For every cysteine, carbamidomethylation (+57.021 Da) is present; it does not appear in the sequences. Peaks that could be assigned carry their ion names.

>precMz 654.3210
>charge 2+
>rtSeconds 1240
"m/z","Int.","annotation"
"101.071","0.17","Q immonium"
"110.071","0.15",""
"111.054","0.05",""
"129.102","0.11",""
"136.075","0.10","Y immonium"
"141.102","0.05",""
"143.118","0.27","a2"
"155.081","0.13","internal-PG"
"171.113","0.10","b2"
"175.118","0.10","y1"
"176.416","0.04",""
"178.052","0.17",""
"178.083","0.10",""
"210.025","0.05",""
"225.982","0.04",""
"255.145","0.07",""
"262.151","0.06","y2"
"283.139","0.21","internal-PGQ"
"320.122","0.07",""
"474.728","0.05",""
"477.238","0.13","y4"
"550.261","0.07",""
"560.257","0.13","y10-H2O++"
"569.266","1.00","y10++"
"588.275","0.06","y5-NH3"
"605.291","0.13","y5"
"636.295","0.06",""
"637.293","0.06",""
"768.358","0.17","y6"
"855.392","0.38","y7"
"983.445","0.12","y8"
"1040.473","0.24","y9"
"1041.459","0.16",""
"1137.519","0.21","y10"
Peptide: AVPGQSYQSQSR - 99%
Modifications: none
Elemental formula: C54H86N18O20
Matched intensity: 74%
Backbone bonds with an ion: 9 of 11
Protein: DNA-binding protein RFX7 (RFX7, Q2KHR2)
Species: Homo sapiens
Peptide ends: one end was not made by the enzyme

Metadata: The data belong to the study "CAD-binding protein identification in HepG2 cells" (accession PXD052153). Source species: Homo sapiens. Experimental condition: strain: HepG2; material: cell lysate; genotype: stable expression of FLAG-tagged CAD; treatment: pull-down with bait FLAG-CAD; extract: anti-FLAG M2 affinity purification, on-bead tryptic digest. The proteins underwent trypsin digestion. MS2 spectra: HCD, acquired on Q Exactive.